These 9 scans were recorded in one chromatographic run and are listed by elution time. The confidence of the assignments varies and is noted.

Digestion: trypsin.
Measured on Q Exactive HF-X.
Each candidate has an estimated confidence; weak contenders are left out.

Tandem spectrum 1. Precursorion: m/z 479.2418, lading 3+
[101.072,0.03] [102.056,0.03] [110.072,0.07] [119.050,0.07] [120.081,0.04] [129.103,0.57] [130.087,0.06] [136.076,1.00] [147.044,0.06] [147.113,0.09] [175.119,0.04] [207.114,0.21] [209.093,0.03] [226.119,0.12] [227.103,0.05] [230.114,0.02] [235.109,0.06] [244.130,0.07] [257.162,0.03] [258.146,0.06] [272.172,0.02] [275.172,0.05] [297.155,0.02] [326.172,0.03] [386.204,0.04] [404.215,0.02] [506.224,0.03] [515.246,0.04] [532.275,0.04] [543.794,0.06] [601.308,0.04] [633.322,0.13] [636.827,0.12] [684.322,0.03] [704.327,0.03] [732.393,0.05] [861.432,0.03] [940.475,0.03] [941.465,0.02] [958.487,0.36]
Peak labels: 147.113: y1, 275.172: y2, 404.215: y3, 532.275: y4, 633.322: y5, 732.393: y6, 861.432: y7, 958.487: y8, 543.794: y9++, 601.308: y10++, 636.827: y11++, 235.109: b2, 704.327: b6, 129.103: y1-H2O, 130.087: y1-NH3, 257.162: y2-H2O, 258.146: y2-NH3, 386.204: y3-H2O, 515.246: y4-NH3, 940.475: y8-H2O, 941.465: y8-NH3, 207.114: a2, 209.093: int. PE-H2O, 227.103: int. PE, 230.114: int. TQ, 244.130: int. DK, 326.172: int. PEV, 684.322: int. PEVTQE, 101.072: Q immonium, 102.056: E immonium, 136.076: Y immonium
Suggested sequence: YADKPEVTQEQK, firm
Theoretical neutral mass: 1434.6991 Da
Measured neutral mass: 1434.704 Da

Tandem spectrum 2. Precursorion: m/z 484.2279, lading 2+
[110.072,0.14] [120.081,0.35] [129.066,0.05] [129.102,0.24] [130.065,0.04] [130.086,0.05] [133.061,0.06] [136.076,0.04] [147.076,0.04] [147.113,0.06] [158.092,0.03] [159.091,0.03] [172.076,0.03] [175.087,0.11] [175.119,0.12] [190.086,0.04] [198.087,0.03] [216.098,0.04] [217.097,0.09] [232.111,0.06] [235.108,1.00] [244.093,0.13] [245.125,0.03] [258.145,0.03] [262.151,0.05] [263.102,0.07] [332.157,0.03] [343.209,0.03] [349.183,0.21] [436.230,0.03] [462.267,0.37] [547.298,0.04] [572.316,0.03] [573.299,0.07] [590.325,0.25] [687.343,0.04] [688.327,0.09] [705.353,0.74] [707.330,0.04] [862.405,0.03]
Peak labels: 175.119: y1, 262.151: y2, 349.183: y3, 462.267: y4, 590.325: y5, 705.353: y6, 263.102: b2, 158.092: y1-NH3, 245.125: y2-NH3, 332.157: y3-NH3, 572.316: y5-H2O, 573.299: y5-NH3, 687.343: y6-H2O, 688.327: y6-NH3, 235.108: a2, 216.098: int. N[Deamidated]Q-CO, 244.093: int. N[Deamidated]Q, 120.081: F immonium
Suggested sequence: DFN[Deamidated]QLSSR, firm
Theoretical neutral mass: 966.4407 Da
Measured neutral mass: 966.441 Da

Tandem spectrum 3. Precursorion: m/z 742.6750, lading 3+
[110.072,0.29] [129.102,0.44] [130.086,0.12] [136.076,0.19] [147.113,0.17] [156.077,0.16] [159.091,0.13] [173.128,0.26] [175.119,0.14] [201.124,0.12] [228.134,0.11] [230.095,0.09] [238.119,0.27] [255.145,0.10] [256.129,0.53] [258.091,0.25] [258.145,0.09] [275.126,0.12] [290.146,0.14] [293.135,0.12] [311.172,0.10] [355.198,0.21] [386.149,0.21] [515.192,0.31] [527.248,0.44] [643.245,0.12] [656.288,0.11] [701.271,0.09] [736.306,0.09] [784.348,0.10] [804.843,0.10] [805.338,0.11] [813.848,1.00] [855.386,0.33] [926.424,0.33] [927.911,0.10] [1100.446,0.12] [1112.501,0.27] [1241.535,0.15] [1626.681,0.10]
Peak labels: 156.077: y1, 293.135: y2, 527.248: y4, 656.288: y5, 784.348: y6, 855.386: y7, 926.424: y8, 1112.501: y9, 1241.535: y10, 1626.681: y13, 813.848: y13++, 275.126: y2-H2O, 804.843: y13-H2O++, 805.338: y13-NH3++, 256.129: b3-H2O, 355.198: b4-H2O, 173.128: int. TV-CO, 201.124: int. TV, 228.134: int. VAG, 230.095: int. PC[Carbamidomethyl]-CO, 258.091: int. PC[Carbamidomethyl], 386.149: int. PC[Carbamidomethyl]Q, 515.192: int. PC[Carbamidomethyl]QE, 701.271: int. PC[Carbamidomethyl]QEW, 110.072: H immonium, 159.091: W immonium
Suggested sequence: ATTVAGVPC[Carbamidomethyl]QEWAAQEPHHH, firm
Theoretical neutral mass: 2225.0072 Da
Measured neutral mass: 2225.003 Da

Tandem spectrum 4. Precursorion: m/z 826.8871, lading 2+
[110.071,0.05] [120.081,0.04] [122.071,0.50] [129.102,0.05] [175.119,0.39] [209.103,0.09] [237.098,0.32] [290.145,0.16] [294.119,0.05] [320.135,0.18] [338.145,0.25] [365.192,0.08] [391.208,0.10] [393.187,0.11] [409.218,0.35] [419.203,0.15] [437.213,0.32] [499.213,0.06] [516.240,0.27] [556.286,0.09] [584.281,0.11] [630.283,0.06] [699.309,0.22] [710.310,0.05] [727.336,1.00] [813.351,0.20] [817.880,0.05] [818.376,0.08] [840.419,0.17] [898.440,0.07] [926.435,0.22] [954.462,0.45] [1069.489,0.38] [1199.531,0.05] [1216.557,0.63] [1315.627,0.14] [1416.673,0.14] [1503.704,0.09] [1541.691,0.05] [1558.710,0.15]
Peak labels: 175.119: y1, 840.419: y7, 813.351: b8, 1416.673: y13-H2O, 1503.704: y14-H2O, 817.880: p-H2O++, 818.376: p-NH3++, 110.071: H immonium, 120.081: F immonium
Suggested sequence: MSPSSVSHSFTRSSR, speculative; or APGSASEAFFEQGPTR selected as M+1, speculative
Measured neutral mass: 1651.760 Da

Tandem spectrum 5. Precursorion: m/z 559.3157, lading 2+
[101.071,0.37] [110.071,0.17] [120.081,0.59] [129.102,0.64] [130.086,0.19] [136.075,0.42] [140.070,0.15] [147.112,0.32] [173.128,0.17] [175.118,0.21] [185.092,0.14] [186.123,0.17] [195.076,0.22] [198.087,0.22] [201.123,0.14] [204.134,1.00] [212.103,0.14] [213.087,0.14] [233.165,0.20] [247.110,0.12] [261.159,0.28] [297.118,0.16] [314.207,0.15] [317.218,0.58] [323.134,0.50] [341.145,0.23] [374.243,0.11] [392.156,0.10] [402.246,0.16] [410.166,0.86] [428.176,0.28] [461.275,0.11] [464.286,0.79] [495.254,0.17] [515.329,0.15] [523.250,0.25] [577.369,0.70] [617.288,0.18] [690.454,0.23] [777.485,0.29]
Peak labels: 147.112: y1, 204.134: y2, 317.218: y3, 464.286: y4, 577.369: y5, 690.454: y6, 777.485: y7, 213.087: b2, 341.145: b3, 428.176: b4, 129.102: y1-H2O, 130.086: y1-NH3, 186.123: y2-H2O, 195.076: b2-H2O, 323.134: b3-H2O, 410.166: b4-H2O, 523.250: b5-H2O, 185.092: a2, 173.128: int. SI-CO, 201.123: int. SI, 212.103: int. T[Dehydrated]Q, 233.165: int. IF-CO, 261.159: int. IF, 314.207: int. SII, 374.243: int. IIF, 461.275: int. SIIF, 101.071: Q immonium, 120.081: F immonium
Suggested sequence: ET[Dehydrated]QSIIFLGK, tentative; or E[Dehydrated]TQSIIFLGK, speculative
The site of the modification is ambiguous.
Measured neutral mass: 1116.617 Da

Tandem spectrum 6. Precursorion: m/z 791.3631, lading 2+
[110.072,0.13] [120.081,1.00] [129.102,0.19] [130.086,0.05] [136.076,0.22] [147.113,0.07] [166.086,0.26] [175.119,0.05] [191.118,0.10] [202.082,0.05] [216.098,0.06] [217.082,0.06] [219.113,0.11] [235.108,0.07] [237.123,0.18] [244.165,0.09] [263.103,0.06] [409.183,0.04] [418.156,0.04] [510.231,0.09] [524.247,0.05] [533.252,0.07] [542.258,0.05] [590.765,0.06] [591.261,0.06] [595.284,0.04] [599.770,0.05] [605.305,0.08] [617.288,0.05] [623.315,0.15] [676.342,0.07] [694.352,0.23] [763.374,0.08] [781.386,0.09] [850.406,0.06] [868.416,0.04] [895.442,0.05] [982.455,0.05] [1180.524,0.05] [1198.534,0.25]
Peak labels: 166.086: y1, 237.123: y2, 409.183: b4, 510.231: b5, 623.315: b6, 694.352: b7, 781.386: b8, 868.416: b9, 982.455: b10, 542.258: b11++, 1198.534: b12, 599.770: b12++, 219.113: y2-H2O, 605.305: b6-H2O, 676.342: b7-H2O, 763.374: b8-H2O, 850.406: b9-H2O, 533.252: b11-H2O++, 1180.524: b12-H2O, 590.765: b12-H2O++, 591.261: b12-NH3++, 202.082: int. SN, 216.098: int. NT, 217.082: int. TD, 235.108: int. DF-CO, 263.103: int. DF, 418.156: int. SNTD, 110.072: H immonium, 120.081: F immonium
Suggested sequence: VDGHTLASSNTDFAF, firm
Theoretical neutral mass: 1580.7107 Da
Measured neutral mass: 1580.712 Da

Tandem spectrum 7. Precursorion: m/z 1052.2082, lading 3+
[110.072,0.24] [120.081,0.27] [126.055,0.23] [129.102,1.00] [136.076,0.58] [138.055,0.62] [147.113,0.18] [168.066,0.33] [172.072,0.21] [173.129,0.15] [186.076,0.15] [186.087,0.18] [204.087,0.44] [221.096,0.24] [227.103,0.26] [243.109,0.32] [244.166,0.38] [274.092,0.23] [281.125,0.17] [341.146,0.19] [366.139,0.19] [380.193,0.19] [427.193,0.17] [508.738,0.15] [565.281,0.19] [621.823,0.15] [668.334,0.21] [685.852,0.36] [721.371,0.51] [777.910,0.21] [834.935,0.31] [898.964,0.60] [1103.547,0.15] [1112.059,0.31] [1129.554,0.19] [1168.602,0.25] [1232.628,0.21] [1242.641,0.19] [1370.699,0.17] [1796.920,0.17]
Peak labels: 221.096: y2, 380.193: b3, 508.738: b8++, 1129.554: b9, 565.281: b9++, 1242.641: b10, 621.823: b10++, 1370.699: b11, 685.852: b11++, 721.371: b12++, 777.910: b13++, 834.935: b14++, 1796.920: b15, 898.964: b15++, 1112.059: b19++, 1168.602: b20++, 1232.628: b21++, 1103.547: b19-NH3++, 172.072: int. GN, 186.087: int. NA, 243.109: int. NQ, 427.193: int. NQPS, 668.334: int. PSNQLQ, 110.072: H immonium, 120.081: F immonium
Suggested sequence: EIHHSFQHLLQALNQPSNQLQLSVGNAM, good
Theoretical neutral mass: 3153.5778 Da
Measured neutral mass: 3153.603 Da

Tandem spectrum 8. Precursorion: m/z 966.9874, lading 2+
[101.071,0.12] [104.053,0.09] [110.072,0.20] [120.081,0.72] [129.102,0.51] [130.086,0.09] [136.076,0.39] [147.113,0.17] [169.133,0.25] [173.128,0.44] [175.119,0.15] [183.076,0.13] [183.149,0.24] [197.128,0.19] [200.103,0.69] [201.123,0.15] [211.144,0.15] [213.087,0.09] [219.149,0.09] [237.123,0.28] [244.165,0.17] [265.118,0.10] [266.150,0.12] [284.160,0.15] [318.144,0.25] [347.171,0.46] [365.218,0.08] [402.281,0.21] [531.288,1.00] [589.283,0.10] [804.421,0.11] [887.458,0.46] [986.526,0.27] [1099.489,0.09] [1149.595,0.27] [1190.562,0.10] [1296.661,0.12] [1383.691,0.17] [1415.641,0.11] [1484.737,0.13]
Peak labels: 175.119: y1, 531.288: y5, 887.458: y9, 986.526: y10, 1149.595: y11, 1296.661: y12, 1383.691: y13, 1484.737: y14, 318.144: b3-H2O, 213.087: int. DP, 120.081: F immonium, 136.076: Y immonium
Suggested sequence: FSTLTSFYVGALDPTASR, good
Theoretical neutral mass: 1931.9629 Da
Measured neutral mass: 1931.960 Da

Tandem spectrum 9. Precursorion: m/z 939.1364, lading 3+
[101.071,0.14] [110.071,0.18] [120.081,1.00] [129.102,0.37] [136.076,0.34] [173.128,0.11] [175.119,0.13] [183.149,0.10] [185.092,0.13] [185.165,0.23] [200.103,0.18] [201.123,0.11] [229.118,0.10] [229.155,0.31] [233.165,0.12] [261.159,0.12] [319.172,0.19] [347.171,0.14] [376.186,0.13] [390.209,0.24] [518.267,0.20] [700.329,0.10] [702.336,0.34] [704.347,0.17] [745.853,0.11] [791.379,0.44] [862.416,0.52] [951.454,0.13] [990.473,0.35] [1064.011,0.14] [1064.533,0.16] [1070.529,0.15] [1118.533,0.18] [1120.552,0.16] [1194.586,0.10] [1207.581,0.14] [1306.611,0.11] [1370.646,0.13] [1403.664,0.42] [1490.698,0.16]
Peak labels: 175.119: y1, 319.172: y3, 390.209: y4, 518.267: y5, 704.347: y6, 791.379: y7, 862.416: y8, 990.473: y9, 1118.533: y10, 1306.611: y12, 1403.664: y13, 702.336: y13++, 1490.698: y14, 745.853: y14++, 229.118: b2, 376.186: b3, 951.454: b8, 1064.533: b9, 700.329: b6-NH3, 1194.586: b10-NH3, 201.123: a2, 185.092: int. SP, 200.103: int. QA, 233.165: int. FL-CO, 261.159: int. FL, 101.071: Q immonium, 120.081: F immonium, 136.076: Y immonium
Suggested sequence: IDFLNNYALFLSPSTQQASWQASGR selected as M+1, firm
Theoretical neutral mass: 2813.3773 Da
Measured neutral mass: 2814.387 Da (M+1 peak)